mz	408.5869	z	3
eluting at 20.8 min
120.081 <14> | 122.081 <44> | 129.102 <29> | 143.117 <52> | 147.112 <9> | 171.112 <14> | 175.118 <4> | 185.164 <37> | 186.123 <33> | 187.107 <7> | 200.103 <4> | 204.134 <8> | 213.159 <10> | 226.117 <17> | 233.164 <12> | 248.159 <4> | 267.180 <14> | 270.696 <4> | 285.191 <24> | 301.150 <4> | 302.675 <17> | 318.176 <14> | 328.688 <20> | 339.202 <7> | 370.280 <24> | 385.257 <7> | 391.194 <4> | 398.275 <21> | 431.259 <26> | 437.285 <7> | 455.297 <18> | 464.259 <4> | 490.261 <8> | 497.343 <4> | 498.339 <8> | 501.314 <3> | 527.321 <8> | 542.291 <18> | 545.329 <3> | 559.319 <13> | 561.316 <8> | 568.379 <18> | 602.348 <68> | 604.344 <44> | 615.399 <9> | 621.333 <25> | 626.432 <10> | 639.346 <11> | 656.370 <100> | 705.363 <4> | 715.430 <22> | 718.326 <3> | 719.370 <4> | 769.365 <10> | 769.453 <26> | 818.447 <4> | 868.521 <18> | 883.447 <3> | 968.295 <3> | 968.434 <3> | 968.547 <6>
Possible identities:
1) AVGKVIPQLNGK: 0.99
Elemental formula: C55H98N16O15
Calculated mass: 1222.7398 Da
Bonds covered: 9 of 11
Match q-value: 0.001
Precursor neutral mass: 1222.739 Da
Order not fixed by the main ion series: A1-V2, G3-K4
Peak assignments: {"y(1)-H2O": 129.10, "a(2)": 143.12, "y(1)": 147.11, "b(2)": 171.11, "internal VI-CO": 185.16, "y(2)-H2O": 186.12, "y(2)-NH3": 187.11, "y(2)": 204.13, "internal VI": 213.16, "internal PQ": 226.12, "internal VGK": 285.19, "y(3)-NH3": 301.15, "y(3)": 318.18, "y(6)++": 328.69, "b(4)-NH3": 339.20, "internal GKVI": 398.28, "y(4)": 431.26, "b(5)-H2O": 437.29, "b(5)": 455.30, "y(10)++": 527.32, "y(5)-NH3": 542.29, "y(5)": 559.32, "b(6)": 568.38, "y(6)-NH3": 639.35, "y(6)": 656.37, "y(7)": 769.45, "y(8)": 868.52}

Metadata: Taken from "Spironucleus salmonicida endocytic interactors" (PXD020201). Sample organism: Spironucleus salmonicida. Sample details: extract: native anti-HA co-immunoprecipitation eluate. Digestion enzyme: trypsin. What were the spectra measured on? Orbitrap Fusion Lumos.